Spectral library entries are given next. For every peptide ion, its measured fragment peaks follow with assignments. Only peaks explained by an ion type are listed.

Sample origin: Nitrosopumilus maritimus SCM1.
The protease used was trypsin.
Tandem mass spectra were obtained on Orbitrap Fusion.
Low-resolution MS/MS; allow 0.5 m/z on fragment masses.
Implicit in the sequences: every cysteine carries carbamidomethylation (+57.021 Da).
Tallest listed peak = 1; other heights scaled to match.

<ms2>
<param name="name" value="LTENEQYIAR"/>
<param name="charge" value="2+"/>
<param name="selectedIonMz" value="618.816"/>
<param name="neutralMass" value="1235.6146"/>
<m_z>136.1 175.1 187.2 197.1 215.1 229.1 246.2 326.2 359.3 458.3 522.4 523.4 562.3 570.2 587.3 633.3 650.4 779.4 780.4 876.4 893.5 894.5 1004.5 1005.5 1006.5 1022.5 1023.5 1123.5 1124.6</m_z>
<height>0.154 0.223 0.516 0.243 0.434 0.062 0.571 0.180 0.378 0.081 0.572 0.208 0.064 0.100 0.113 0.062 0.460 0.434 0.229 0.092 0.982 0.444 0.114 0.185 0.077 1.000 0.690 0.409 0.235</height>
<annotation>"imm Y" "y1" "a2" "b2-H2O" "b2" "y2-NH3" "y2" "b3-H2O" "y3" "b4" "y4" "y4 13C" "y9²⁺" "b5-NH3" "b5" "y5-NH3" "y5" "y6" "y6 13C" "y7-NH3" "y7" "y7 13C" "y8-H2O" "y8-NH3" "y8-NH3 13C" "y8" "y8 13C" "y9" "y9 13C"</annotation>
</ms2>
Match confidence: 0.99

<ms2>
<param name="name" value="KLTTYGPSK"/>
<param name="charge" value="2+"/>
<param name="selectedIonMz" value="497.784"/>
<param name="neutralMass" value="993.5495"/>
<m_z>101.1 129.1 136.1 147.1 214.2 224.2 225.2 234.2 242.2 313.3 331.3 370.3 388.3 389.3 444.3 488.8 551.3 552.3 647.4 652.4 653.4 664.4 735.4 753.4 754.4 830.5 848.5 866.5</m_z>
<height>0.091 1.000 0.226 0.181 0.036 0.055 0.103 0.088 0.148 0.039 0.177 0.047 0.263 0.042 0.036 0.135 0.146 0.043 0.040 0.204 0.072 0.057 0.080 0.879 0.395 0.042 0.084 0.472</height>
<annotation>"a1" "y1-H2O" "imm Y" "y1" "a2" "b2-H2O" "b2-NH3" "y2" "b2" "y3-H2O" "y3" "y4-H2O" "y4" "y4 13C" "b4" "p-H2O²⁺" "y5" "y5 13C" "b6-NH3" "y6" "y6 13C" "b6" "y7-H2O" "y7" "y7 13C" "b8-H2O" "b8" "y8"</annotation>
</ms2>
Match confidence: 0.99

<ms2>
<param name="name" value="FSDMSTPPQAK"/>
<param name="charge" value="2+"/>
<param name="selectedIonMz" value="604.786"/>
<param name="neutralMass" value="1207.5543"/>
<m_z>129.1 147.1 207.1 217.1 218.1 235.1 332.2 350.1 351.1 443.3 481.2 540.4 541.3 641.4 642.4 728.4 729.3 859.4 860.5 974.4 975.5 1034.4 1061.5</m_z>
<height>0.065 0.084 0.201 0.045 0.050 0.122 0.147 0.452 0.081 0.115 0.044 1.000 0.216 0.206 0.075 0.395 0.106 0.163 0.071 0.224 0.113 0.041 0.154</height>
<annotation>"y1-H2O" "y1" "a2" "b2-H2O" "y2" "b2" "b3-H2O" "b3" "b3 13C" "y4" "b4" "y5" "y5 13C" "y6" "y6 13C" "y7" "y7 13C" "y8" "y8 13C" "y9" "y9 13C" "a10" "y10"</annotation>
</ms2>
Match confidence: 0.99